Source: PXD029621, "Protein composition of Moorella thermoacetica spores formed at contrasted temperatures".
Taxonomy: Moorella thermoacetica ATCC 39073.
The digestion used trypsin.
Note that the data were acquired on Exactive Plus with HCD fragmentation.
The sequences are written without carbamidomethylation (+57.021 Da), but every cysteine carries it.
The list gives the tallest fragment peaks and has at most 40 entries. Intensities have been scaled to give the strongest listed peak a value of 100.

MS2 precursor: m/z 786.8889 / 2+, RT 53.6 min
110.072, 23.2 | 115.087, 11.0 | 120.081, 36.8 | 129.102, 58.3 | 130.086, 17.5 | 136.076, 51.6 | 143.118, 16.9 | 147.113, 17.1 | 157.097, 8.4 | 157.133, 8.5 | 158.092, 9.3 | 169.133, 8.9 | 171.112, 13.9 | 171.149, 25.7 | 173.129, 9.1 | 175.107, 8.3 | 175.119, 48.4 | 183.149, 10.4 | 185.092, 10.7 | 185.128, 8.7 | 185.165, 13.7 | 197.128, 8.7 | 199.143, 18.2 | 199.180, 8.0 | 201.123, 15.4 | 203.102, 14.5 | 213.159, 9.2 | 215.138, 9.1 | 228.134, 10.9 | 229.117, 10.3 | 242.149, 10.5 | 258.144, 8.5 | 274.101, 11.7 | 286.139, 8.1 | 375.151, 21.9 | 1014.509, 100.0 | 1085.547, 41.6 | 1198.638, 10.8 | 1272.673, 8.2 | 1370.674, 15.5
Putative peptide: TTGDIAPLQ(+0.98)EEIER
Reliability: favoured, 75%
Observed mass: 1571.763 Da
Fragment matches: y8 at 1014.509, y1 at 175.119, y9 at 1085.547, b4 at 375.151, y12 at 1370.674, b2 at 203.102, internal-TGD at 274.101, y10 at 1198.638, b2-18 at 185.092, y1-17 at 158.092, a2 at 175.107, internal-GDI at 286.139